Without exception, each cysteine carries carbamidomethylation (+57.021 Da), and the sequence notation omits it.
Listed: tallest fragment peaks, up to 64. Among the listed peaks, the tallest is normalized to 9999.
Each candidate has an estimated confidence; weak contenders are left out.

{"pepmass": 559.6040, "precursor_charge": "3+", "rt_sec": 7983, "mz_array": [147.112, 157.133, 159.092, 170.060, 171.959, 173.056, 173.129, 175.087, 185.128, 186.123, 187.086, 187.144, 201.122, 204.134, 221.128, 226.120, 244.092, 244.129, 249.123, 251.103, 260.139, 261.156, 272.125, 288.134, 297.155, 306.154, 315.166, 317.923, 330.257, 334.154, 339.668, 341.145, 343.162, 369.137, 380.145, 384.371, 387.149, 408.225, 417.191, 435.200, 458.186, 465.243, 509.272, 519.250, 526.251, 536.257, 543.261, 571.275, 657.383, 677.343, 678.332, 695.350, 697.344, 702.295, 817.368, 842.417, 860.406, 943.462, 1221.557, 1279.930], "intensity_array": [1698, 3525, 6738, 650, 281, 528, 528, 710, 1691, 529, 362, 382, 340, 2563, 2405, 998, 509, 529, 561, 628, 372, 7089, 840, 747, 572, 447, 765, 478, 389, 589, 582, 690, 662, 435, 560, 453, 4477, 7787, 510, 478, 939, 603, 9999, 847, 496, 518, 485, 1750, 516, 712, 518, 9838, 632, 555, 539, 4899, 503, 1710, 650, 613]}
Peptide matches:
  LADGVDYTFWTFGGK (99%)
Modified residues: none | Chemical formula: C80H109N17O23 | Explained intensity: 82% | Bonds covered: 11 of 14 | Measured neutral mass: 1675.790 Da | Order taken from the database: L1-A2, D3-V5
Fragment assignments: 147.112 y(1), 204.134 y(2), 261.156 y(3), 408.225 y(4), 509.272 y(5), 695.350 y(6), 842.417 y(7), 943.462 y(8), 1221.557 y(10), 185.128 b(2), 571.275 b(6), 186.123 y(2)-H2O, 244.129 y(3)-NH3, 677.343 y(6)-H2O, 339.668 y(6)-NH3++, 817.368 b(8)-H2O, 157.133 a(2), 173.056 internal DG, 221.128 internal TF-CO, 244.092 internal ADG, 249.123 internal TF, 260.139 internal WT-CO, 272.125 internal DGV, 288.134 internal WT, 334.154 internal FW, 343.162 internal ADGV, 380.145 internal DYT, 387.149 internal DGVD, 417.191 internal TFW-H2O, 435.200 internal TFW, 159.092 immonium W

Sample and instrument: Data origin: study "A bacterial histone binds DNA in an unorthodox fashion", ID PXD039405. The sample: organism: Bdellovibrio bacteriovorus; material: cells; extract: whole cell extract; method: Q Exactive, HCD, 120 min gradient. Proteolysis was carried out with trypsin. Which fragmentation method? HCD.